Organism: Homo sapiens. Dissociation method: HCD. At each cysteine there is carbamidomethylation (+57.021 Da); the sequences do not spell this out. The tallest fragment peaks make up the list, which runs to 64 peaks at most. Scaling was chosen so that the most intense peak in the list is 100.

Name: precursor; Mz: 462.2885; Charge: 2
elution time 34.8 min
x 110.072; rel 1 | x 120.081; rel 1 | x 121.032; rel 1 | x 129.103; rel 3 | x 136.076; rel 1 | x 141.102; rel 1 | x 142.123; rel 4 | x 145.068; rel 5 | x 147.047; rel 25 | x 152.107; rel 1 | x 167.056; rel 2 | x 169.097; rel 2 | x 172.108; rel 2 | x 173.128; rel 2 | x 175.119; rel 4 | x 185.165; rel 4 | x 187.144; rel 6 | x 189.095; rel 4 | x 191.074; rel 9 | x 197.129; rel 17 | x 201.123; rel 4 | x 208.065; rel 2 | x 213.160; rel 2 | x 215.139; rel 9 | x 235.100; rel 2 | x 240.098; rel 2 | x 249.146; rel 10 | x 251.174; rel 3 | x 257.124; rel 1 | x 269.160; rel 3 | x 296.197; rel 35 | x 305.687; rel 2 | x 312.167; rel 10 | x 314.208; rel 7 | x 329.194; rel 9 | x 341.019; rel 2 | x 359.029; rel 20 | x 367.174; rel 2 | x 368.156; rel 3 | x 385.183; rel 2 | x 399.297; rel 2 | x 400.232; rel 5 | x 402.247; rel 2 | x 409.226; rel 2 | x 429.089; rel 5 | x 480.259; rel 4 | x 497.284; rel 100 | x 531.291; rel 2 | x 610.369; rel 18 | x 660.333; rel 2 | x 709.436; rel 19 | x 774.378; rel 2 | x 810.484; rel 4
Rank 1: LTVLPAPGR (confident)
Precursor mass error: +2.6 ppm; Bonds covered: 7 of 8; Observed mass: 922.562 Da; Stretches of unproven order: P7-G8
Interpreted peaks:
141.102 → internal-PA-CO
169.097 → internal-PA
173.128 → internal-TV-CO
175.119 → y1
185.165 → internal-VL-CO
187.144 → a2
197.129 → b2-H2O
201.123 → internal-TV
213.160 → internal-VL
215.139 → b2
249.146 → y5++
296.197 → b3-H2O
305.687 → y6++
312.167 → y3-NH3
314.208 → b3
329.194 → y3
400.232 → y4
480.259 → y5-NH3
497.284 → y5
610.369 → y6
709.436 → y7
810.484 → y8